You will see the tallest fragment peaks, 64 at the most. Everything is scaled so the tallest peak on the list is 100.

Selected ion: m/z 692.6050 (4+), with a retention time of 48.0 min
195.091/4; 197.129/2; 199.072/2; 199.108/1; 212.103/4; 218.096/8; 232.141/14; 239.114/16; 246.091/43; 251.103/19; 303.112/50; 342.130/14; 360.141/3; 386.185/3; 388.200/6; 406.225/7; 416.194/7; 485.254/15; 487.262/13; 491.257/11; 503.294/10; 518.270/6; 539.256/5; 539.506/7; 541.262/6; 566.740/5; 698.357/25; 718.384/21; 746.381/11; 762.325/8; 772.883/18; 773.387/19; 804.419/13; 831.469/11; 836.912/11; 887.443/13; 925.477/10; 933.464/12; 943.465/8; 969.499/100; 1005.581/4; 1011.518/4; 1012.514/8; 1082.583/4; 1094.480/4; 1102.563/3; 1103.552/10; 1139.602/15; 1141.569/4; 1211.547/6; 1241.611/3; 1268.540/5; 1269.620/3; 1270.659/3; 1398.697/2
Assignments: y5 at 491.257; y7 at 718.384; y8 at 831.469; y13 at 1398.697; y17(2+) at 943.465; b5 at 487.262; b7 at 698.357; b8(2+) at 406.225; b10 at 1011.518; b12 at 1241.611
Likeliest peptide: RTASAPNLAETEKETAEHLNLAGTSR (0.90)
Modifications: none
Formula: C114H191N37O43
Calculated mass: 2766.3896 Da
Precursor error: +0.4 ppm
Matched intensity: 17%
Bond coverage: 10 of 25
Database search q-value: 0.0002
Protein match: Liprin-beta-1 (Ppfibp1, Q8C8U0)
Species: Mus musculus
Neutral mass: 2766.391 Da

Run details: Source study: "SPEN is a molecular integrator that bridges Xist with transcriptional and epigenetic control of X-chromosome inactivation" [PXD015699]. The sample was taken from Mus musculus. The study asks how the Xist-binding protein SPEN mediates gene silencing during X-chromosome loss of activity in mouse embryos and embryonic stem cells. Proteomics after GFP-trap pull-down from nuclear extracts was used to identify protein partners of SPEN's SPOC domain. Sample details: material: nuclear extract; extract: GFP-trap immunoprecipitate. Protease: trypsin. The mass spectrometer used was Q Exactive HF-X, with HCD as the fragmentation method.